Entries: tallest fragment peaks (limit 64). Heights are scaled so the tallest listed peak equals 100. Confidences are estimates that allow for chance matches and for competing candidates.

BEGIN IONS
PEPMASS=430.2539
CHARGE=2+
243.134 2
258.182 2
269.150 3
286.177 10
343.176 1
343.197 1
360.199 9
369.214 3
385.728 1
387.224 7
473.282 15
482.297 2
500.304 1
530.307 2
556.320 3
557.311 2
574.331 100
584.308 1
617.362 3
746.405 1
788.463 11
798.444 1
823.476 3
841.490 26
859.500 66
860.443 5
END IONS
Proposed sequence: AK(hib)TLGQR (90%)
PTMs: hydroxyisobutyrylation on K2; Formula: C36H66N12O12; Mass error: +1.1 ppm; Bond coverage: 5 of 6; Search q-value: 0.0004; Protein's organism: Mus musculus; Measured neutral mass: 858.493 Da
Interpreted peaks: a2 at 258.182 | b2-NH3 at 269.150 | b2 at 286.177 | y3-NH3 at 343.176 | b6^2 at 343.197 | y3 at 360.199 | b3-H2O at 369.214 | y6-H2O^2 at 385.728 | b3 at 387.224 | y4 at 473.282 | b4-H2O at 482.297 | b4 at 500.304 | y5-H2O at 556.320 | y5 at 574.331 | y6 at 788.463 | parent at 859.500

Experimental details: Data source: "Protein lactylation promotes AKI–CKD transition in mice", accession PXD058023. The sample was taken from Mus musculus. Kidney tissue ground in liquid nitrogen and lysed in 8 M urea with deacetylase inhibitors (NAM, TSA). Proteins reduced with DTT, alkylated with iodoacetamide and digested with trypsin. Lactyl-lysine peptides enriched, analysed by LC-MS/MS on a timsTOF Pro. Conditions of this sample: material: kidney. The digestion used trypsin. Source instrument: timsTOF Pro. Peaks come from MaxQuant's processed lists, in which most multiply charged fragments are given as 1+.